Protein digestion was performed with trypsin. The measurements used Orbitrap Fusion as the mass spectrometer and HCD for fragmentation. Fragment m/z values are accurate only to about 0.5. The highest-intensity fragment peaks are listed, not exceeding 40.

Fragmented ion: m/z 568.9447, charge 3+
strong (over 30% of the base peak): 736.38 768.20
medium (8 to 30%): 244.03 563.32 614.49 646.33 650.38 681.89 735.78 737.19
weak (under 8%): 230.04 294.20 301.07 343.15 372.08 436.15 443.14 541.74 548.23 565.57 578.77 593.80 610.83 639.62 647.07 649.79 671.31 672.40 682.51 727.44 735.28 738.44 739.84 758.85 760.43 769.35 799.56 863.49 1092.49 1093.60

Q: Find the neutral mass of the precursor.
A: 1703.812 Da [(m/z − 1.00728) × 3].

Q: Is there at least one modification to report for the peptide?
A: Yes, specifically oxidation on M16.

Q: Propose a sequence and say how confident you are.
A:
#1 GIGDAAQNDKGLEAAM[Oxidation]K 0.99

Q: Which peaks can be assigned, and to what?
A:
- y(2), 294.20
- y(4), 436.15
- y(7), 735.28
- y(8), 863.49
- y(10), 1092.49
- y(11)²⁺, 610.83
- y(12)²⁺, 646.33
- y(13)²⁺, 681.89
- y(15)²⁺, 768.20
- b(4), 343.15
- b(8), 727.44
- y(5)-NH3, 548.23
- precursor-H2O³⁺, 563.32
- y(10) 13C, 1093.60

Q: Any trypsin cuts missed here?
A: It contains 1, located after K10.

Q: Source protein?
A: Large ribosomal subunit protein uL5c (RPL5, O04603), residues 94 to 110.

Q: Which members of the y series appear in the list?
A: y2, y4, y7, y8, y10, y11, y12, y13 and y15.